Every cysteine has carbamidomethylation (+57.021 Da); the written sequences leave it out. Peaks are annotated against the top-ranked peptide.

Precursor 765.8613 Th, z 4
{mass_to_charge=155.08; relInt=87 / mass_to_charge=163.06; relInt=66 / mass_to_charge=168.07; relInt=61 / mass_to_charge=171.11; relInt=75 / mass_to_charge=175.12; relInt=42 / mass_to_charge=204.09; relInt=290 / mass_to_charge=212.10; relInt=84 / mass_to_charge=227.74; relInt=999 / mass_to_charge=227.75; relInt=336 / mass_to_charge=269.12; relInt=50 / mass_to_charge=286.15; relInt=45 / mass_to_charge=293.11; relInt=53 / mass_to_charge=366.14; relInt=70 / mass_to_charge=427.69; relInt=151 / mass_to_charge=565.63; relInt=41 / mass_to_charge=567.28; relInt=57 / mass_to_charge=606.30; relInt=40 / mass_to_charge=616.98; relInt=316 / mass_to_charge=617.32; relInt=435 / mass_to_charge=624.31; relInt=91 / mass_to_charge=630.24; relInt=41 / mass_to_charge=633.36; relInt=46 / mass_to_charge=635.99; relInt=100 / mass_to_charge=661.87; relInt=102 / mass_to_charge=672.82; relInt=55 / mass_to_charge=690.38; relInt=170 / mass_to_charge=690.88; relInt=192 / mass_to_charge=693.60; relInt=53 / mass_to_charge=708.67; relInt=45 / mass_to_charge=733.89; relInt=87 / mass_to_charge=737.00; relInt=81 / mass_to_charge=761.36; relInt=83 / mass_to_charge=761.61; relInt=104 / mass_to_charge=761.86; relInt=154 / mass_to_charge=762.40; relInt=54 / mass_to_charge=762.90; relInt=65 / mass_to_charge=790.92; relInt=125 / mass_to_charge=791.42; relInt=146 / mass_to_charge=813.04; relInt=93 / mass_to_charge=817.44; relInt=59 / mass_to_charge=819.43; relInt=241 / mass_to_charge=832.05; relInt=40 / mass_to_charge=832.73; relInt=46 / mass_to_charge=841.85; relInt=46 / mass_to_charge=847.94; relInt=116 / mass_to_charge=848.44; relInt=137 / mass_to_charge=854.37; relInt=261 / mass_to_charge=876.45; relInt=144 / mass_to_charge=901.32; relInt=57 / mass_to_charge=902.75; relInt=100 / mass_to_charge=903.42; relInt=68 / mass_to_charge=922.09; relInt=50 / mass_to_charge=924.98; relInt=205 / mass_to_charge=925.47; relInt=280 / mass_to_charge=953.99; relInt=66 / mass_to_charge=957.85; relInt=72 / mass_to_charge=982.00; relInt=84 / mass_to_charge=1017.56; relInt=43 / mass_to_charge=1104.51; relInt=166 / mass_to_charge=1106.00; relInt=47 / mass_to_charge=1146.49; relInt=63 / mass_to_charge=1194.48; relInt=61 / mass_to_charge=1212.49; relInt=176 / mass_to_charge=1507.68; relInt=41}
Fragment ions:
175.12: y1
633.36: y13^2+
661.87: y14^2+
690.38: y15^2+
733.89: y16^2+
762.40: y17^2+
790.92: y18^2+
819.43: y19^2+
847.94: y20^2+
565.63: y20^3+
876.45: y21^2+
924.98: y22^2+
616.98: y22^3+
635.99: y23^3+
982.00: y24^2+
813.04: y28^3+
832.05: y29^3+
171.11: b2
567.28: b8
624.31: b9
1212.49: b15
286.15: y2-NH3
606.30: b9-H2O
1194.48: b15-H2O
761.36: p-H2O^4+
761.61: p-NH3^4+
212.10: internal GGP
269.12: internal GGPG
617.32: y22^3+ isotope
690.88: y15^2+ isotope
761.86: p-NH3^4+ isotope
762.90: y17^2+ isotope
791.42: y18^2+ isotope
848.44: y20^2+ isotope
925.47: y22^2+ isotope
Putative IDs:
#1 AVAGGPGGGPGCCGGPGGGGGSGGGGGPTGGLRPLQR (prob. 90%)
Error: -0.0 ppm | Intensity explained: 55% | Cleavages seen: 16 of 36

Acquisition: Cleavage enzyme: trypsin. Spectra were acquired by HCD fragmentation.